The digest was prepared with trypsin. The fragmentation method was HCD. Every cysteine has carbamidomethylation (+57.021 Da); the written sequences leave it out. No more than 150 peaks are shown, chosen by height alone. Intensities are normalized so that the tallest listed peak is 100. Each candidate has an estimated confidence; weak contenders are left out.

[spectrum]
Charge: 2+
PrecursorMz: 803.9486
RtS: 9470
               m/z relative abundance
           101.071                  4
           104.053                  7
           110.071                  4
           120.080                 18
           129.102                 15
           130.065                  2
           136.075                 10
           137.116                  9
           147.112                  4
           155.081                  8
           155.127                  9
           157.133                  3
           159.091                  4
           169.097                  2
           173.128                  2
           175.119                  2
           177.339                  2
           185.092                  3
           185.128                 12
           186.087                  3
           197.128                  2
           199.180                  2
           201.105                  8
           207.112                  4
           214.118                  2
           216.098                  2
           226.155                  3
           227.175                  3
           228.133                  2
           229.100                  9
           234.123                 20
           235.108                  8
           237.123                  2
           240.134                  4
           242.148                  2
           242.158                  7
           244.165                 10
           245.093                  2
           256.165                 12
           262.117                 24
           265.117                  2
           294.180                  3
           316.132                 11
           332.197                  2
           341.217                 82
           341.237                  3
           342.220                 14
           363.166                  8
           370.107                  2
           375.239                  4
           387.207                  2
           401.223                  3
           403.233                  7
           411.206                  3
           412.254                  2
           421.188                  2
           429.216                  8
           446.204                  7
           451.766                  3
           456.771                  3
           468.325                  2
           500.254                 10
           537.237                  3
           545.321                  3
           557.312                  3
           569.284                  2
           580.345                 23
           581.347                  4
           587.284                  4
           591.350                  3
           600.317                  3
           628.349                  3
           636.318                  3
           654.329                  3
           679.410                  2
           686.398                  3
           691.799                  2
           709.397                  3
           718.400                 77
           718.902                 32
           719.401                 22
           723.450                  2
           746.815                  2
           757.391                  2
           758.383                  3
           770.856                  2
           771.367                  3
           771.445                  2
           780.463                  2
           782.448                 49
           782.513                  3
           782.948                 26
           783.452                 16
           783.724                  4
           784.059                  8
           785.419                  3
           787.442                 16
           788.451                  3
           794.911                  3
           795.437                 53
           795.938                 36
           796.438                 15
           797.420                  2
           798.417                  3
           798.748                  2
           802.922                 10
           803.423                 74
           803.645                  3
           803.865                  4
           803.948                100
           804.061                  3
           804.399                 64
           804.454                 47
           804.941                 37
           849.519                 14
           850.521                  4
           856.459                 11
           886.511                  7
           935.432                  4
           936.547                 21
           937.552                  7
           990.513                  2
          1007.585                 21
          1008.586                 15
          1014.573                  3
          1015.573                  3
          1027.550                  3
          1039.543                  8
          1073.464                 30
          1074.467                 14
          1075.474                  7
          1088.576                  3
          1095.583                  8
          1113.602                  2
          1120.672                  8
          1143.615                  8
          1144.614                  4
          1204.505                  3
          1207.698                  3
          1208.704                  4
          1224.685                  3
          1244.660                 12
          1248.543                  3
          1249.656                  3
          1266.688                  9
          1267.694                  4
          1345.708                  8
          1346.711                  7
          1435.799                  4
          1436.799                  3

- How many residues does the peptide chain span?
  Length: 16 residues.

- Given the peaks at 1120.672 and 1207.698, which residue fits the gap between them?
  The peaks are 87.026 apart, matching serine (S) with residue mass 87.032.

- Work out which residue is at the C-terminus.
  K, that is, lysine.

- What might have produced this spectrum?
  [Carbamyl]-KPMSLASGLVPAAPPK, probability 98%

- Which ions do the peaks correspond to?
  803.948	precursor^2
341.217	y3
718.400	y15^2
795.437	precursor-NH3^2
804.454	precursor^2 iso1
795.938	precursor-NH3^2 iso1
718.902	y15^2 iso1
580.345	y6
719.401	y15^2 iso2
1007.585	y11
936.547	y10
129.102	y1-H2O
796.438	precursor-NH3^2 iso2
1008.586	y11 iso1
342.220	y3 iso1
849.519	y9
185.128	internal LA
316.132	internal PMS
244.165	y2
500.254	internal PMSLA
1266.688	b13
229.100	internal PM
1120.672	y12
429.216	internal PMSL
1345.708	b14-H2O
201.105	internal PM-CO
937.552	y10 iso1
104.053	Imm-M
1346.711	b14-H2O iso1
1435.799	y15
850.521	y9 iso1
581.347	y6 iso1
240.134	internal PAA
587.284	internal PMSLAS
1208.704	y13 iso1
147.112	y1
1267.694	b13 iso1
1207.698	y13
758.383	b7
709.397	y15-H2O^2
226.155	y2-H2O
1436.799	y15 iso1
157.133	internal LA-CO
654.329	b6-NH3
1249.656	b13-NH3
1027.550	b10
600.317	b5
412.254	y4
197.128	internal VP
679.410	y7
169.097	internal PA
216.098	internal ASG